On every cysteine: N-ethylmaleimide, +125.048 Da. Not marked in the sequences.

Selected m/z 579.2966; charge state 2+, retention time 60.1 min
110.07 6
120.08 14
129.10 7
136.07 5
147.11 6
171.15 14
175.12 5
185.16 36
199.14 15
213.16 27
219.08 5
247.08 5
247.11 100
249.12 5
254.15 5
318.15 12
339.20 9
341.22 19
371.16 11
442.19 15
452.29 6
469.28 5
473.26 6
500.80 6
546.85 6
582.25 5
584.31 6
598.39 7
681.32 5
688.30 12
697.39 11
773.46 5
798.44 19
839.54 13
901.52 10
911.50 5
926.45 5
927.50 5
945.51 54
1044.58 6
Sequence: VVISAPSADAPM (prob. 75%) / other (prob. 25%)
What each peak is:
y2: 247.11
y3: 318.15
y7: 688.30
b2: 199.14
b10: 911.50
b5-H2O: 452.29
a2: 171.15
PSAD internal: 371.16
PSADA internal: 442.19

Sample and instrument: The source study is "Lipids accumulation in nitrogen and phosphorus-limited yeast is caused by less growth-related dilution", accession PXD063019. The study's record names Yarrowia lipolytica and Rhodotorula toruloides. Proteins were proteolysed with trypsin. Note that fragmentation was by HCD.